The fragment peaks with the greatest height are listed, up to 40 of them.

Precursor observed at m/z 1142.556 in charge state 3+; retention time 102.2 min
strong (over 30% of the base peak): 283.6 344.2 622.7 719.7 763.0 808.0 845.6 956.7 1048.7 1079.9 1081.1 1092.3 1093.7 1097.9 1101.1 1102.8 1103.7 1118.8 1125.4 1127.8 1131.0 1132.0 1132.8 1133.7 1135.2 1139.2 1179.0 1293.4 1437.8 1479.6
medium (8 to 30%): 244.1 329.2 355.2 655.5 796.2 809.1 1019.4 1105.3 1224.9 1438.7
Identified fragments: 244.1 [y2], 1437.8 [y12], 763.0 [y13^2], 1127.8 [y19^2], 655.5 [b6], 355.2 [b4-NH3], 1118.8 [y30^3 or y19-H2O^2], 1438.7 [y12 isotope]
Hits: {"AADNPWGEGATTLEWTLSSPPPFHQFETLPK isolated at M+1": "60%"}
Neutral mass: 3424.646 Da (M+1 peak)

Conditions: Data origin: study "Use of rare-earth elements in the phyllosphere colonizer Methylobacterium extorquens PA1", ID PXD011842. Taxonomy: Methylorubrum extorquens PA1. Sample conditions: strain: PA1; material: bacterial cells. Proteins were cut into peptides with trypsin. The peptide ions were fragmented by HCD; the mass spectrometer was Orbitrap Fusion. The fragment scans are low resolution (about ±0.5 m/z).